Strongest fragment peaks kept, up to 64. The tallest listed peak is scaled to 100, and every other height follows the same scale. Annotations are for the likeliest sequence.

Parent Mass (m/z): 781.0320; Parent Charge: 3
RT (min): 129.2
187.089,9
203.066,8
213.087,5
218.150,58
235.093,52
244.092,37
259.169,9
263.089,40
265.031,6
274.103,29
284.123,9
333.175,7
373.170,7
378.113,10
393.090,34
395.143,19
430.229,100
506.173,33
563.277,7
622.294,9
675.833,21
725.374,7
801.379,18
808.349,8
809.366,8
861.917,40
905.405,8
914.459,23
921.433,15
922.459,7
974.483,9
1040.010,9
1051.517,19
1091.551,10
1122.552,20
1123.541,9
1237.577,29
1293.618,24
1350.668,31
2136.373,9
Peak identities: y2 +AK (218.150), y3 +D (333.175), y4 +P (430.229), y7 +QQD (801.379), y8 +L (914.459), y9 +H (1051.517), y10 +A (1122.552), y11 +D (1237.577), y12 +L (1350.668), y12^2 (675.833), y13^2 +V (725.374), y16^2 +SDA (861.917), y19^2 +DQI (1040.010), b2 +IC(+45.99) (263.089), b3 +D (378.113), b4 +Q (506.173), a2 (235.093), int SD (203.066), int DP (213.087), int DQ (244.092), int C(+45.99)D (265.031), int SDA (274.103), int PDA (284.123), int SDAV (373.170), int C(+45.99)DQ (393.090)
What it could be:
#1 IC(+45.99)DQISDAVLDAHLQQDPDAK | secure
Modified residues: methylthio (MMTS) blocking on C2
Chemical formula: C97H157N27O36S2
Calculated monoisotopic mass: 2340.0726 Da
Mass error: +0.7 ppm
Matched intensity: 80%
Bond coverage: 14 of 20
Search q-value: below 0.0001
From protein: S-adenosylmethionine synthase isoform type-2 (MAT2A, P31153)
Residues: 33-53
Taxon: Homo sapiens
Residues the ladder does not order: I1-C2, S6-A8, Q15-D17, A20-K21

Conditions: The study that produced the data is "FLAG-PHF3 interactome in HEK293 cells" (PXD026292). Sample origin: Homo sapiens. Anti-FLAG M2 immunoprecipitation from transfected HEK293T lysates, glycine elution, reduction/alkylation, trypsin digest, C18 StageTip desalting; nanoLC (PepMap C18, 120 min gradient) on Q Exactive, data-dependent top-12 MS/MS. The sample: strain: HEK293T; material: cells (anti-FLAG immunoprecipitate); treatment: empty vector control; time: 48 h after transfection; extract: glycine eluate, trypsin digest. Proteins were subjected to digestion with trypsin. Fragmentation by HCD; spectra measured on Q Exactive.